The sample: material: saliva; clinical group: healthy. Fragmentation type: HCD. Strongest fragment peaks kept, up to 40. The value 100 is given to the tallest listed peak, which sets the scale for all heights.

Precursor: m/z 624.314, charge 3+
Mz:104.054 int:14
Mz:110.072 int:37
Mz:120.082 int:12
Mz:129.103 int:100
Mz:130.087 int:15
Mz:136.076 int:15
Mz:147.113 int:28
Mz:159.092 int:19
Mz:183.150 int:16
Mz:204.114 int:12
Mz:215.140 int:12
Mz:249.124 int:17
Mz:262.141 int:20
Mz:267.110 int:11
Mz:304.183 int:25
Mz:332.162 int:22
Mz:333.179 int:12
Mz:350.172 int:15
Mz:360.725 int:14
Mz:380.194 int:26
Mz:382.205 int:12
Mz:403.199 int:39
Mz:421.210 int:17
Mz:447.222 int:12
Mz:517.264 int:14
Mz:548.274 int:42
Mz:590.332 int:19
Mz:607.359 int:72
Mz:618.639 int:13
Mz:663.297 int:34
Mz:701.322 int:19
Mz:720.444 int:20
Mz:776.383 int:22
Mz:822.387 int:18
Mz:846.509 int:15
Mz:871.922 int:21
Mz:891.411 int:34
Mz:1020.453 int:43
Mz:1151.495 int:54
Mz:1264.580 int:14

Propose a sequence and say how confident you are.
KVIEHIMEDLDTNADK (confidence 99%)

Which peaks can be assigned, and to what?
104.054 -> immonium M | 110.072 -> immonium H | 129.103 -> y1-18 | 130.087 -> y1-17 | 147.113 -> y1 | 262.141 -> y2 | 267.110 -> internal EH | 304.183 -> b5^2 | 333.179 -> y3 | 360.725 -> b6^2 | 380.194 -> internal IEH | 447.222 -> y4 | 548.274 -> y5 | 590.332 -> b5-17 | 607.359 -> b5 | 618.639 -> p-17^3 | 663.297 -> y6 | 701.322 -> y12^2 | 720.444 -> b6 | 776.383 -> y7 | 822.387 -> y14^2 | 871.922 -> y15^2 | 891.411 -> y8 | 1020.453 -> y9 | 1151.495 -> y10 | 1264.580 -> y11

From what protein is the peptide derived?
Protein S100-A9 (S100A9, P06702), residues 57 to 72.

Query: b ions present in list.
b5 and b6.